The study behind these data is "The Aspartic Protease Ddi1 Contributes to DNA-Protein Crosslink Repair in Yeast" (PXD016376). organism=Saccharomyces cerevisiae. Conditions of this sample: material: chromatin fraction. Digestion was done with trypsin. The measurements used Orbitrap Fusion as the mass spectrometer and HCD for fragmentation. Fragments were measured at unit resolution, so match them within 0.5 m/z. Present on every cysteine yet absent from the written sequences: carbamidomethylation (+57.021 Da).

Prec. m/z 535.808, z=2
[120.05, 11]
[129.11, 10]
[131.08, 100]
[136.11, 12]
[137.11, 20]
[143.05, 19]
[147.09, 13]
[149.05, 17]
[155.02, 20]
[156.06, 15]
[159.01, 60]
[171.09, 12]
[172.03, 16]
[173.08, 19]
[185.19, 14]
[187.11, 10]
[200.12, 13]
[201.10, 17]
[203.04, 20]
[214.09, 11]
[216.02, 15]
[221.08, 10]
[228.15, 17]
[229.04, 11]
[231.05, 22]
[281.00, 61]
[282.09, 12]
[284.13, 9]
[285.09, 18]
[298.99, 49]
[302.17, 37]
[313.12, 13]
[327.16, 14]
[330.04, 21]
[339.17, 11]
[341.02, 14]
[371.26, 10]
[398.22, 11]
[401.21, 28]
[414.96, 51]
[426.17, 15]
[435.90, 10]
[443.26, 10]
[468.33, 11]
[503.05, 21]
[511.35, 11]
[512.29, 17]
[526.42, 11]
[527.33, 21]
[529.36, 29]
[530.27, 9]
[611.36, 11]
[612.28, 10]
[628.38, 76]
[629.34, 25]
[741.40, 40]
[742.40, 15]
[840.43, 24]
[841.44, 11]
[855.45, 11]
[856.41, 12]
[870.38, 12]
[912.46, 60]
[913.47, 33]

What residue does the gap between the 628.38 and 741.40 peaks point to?
The gap is 113.02, which matches leucine or isoleucine (L/I), residue mass 113.08.

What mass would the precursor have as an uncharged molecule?
It is 1069.601 Da, since (m/z − 1.00728) × 2 gives that value.

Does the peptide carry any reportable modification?
Yes, the peptide has a heavy SILAC label on K10.

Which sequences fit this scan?
* SAGNIVQVFK[+8.0142] (firm, 99%)

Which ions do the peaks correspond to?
{"Imm-F": 120.05, "a2": 131.08, "y1": 155.02, "b2": 159.01, "b3": 216.02, "y2-H2O": 284.13, "y2-NH3": 285.09, "y2": 302.17, "b4-NH3": 313.12, "b4": 330.04, "y6 2+": 371.26, "y3": 401.21, "b5-NH3": 426.17, "b5": 443.26, "y4": 529.36, "y4 isotope": 530.27, "y5": 628.38, "y5 isotope": 629.34, "y6": 741.40, "y6 isotope": 742.40, "y7": 855.45, "y8": 912.46, "y8 isotope": 913.47}

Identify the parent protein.
DNA-directed RNA polymerase II subunit RPB2 (RPB2, P08518), residues 218 to 227.

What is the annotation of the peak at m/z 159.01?
The ion at m/z 159.01 is b2, corresponding to the first 2 residues (SA), charge 1+.